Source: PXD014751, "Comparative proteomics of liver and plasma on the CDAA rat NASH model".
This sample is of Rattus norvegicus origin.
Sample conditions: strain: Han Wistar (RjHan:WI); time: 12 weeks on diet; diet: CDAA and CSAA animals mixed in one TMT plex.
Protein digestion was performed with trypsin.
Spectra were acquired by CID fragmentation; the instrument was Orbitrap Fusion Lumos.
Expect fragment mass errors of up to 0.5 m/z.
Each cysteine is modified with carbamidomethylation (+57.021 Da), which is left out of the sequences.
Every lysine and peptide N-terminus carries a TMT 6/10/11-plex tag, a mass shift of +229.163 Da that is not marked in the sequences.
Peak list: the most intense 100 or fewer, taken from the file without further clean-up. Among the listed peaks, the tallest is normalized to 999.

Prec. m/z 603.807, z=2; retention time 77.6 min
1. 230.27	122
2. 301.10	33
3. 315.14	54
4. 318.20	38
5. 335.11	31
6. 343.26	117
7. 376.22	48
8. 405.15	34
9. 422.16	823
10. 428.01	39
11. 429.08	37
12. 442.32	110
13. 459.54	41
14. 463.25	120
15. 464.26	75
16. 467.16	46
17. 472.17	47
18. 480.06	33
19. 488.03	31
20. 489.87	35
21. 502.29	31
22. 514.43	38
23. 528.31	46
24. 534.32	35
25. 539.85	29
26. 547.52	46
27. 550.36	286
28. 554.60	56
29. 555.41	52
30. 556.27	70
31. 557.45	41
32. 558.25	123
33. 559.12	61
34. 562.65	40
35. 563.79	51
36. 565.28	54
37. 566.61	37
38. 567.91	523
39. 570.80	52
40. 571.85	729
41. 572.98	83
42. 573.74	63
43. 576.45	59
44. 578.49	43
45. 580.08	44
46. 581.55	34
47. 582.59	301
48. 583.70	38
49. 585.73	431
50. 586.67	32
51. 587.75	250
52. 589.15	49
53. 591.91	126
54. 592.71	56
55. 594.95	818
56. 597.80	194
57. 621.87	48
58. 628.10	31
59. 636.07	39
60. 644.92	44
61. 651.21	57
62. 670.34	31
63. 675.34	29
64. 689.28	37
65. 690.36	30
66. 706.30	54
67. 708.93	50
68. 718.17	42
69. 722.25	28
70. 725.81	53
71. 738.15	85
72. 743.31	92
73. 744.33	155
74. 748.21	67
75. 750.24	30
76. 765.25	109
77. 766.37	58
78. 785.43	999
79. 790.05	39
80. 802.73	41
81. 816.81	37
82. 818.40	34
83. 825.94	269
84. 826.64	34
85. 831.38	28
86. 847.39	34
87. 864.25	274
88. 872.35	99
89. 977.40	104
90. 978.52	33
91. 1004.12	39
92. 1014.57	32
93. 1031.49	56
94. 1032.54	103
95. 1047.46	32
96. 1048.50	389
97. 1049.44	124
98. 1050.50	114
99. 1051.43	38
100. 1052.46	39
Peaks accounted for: 785.43 -> b_6 | 422.16 -> y_3 | 594.95 -> prec-H2O++ | 864.25 -> y_8 | 343.26 -> b_1 | 442.32 -> b_2 | 765.25 -> y_7 | 1032.54 -> b_8 | 872.35 -> b_7 | 556.27 -> b_3 | 766.37 -> y_7 M+1 | 651.21 -> y_6 | 528.31 -> a_3 | 405.15 -> y_3-NH3 | 1014.57 -> b_8-H2O | 335.11 -> y_2 | 670.34 -> b_5
Peptide: LVNGGDSCR, firm, 99%
Modifications: only the fixed ones
Intensity explained: 34%
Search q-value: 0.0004
Source protein: Scavenger receptor cysteine-rich domain-containing protein DMBT1 (A0ABK0LR07)
Location: 168-176
Residues the ladder does not order: none